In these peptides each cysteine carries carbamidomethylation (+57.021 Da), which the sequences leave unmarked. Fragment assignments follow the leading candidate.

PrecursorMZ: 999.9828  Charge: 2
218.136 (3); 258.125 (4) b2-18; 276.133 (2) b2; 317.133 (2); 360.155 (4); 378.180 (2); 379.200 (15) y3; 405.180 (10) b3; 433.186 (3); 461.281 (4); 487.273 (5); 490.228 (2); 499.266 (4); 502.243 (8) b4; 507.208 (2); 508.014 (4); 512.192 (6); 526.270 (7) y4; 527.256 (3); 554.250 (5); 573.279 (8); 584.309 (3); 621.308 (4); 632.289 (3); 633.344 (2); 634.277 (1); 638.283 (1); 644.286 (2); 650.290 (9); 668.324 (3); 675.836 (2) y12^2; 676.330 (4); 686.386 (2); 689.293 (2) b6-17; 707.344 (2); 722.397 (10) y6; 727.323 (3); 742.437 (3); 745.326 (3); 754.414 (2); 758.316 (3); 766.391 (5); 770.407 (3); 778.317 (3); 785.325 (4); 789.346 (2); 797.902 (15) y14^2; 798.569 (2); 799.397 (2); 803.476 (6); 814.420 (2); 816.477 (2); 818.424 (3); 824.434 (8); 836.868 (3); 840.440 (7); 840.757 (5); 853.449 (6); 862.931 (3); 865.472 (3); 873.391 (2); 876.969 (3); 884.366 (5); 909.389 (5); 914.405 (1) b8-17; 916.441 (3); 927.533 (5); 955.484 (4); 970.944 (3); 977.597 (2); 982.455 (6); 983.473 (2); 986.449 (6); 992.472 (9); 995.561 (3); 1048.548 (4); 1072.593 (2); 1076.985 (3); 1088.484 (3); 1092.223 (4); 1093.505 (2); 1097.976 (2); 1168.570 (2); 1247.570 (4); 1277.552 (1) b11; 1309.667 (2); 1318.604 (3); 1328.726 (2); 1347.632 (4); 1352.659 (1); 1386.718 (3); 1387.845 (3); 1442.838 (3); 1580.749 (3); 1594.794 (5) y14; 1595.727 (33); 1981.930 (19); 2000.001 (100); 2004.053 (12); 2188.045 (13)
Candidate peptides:
  QFEPFGPQNMTPVFMTK (high, 90%)
Elemental formula: C92H135N21O25S2 | Theoretical neutral mass: 1997.9379 Da | Intensity explained: 15% | Bond coverage: 7 of 16 | Protein: Single-stranded-DNA-specific exonuclease RecJ (SAMN05444388_111111, A0A1M5TFJ1) | Protein positions: 471-487 | Species: Flavobacterium johnsoniae | Observed mass: 1997.951 Da

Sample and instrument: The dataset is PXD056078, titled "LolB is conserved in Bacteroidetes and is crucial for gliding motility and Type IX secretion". Organism of origin: Flavobacterium johnsoniae. Proteins were digested with trypsin. Data acquired on timsTOF Pro.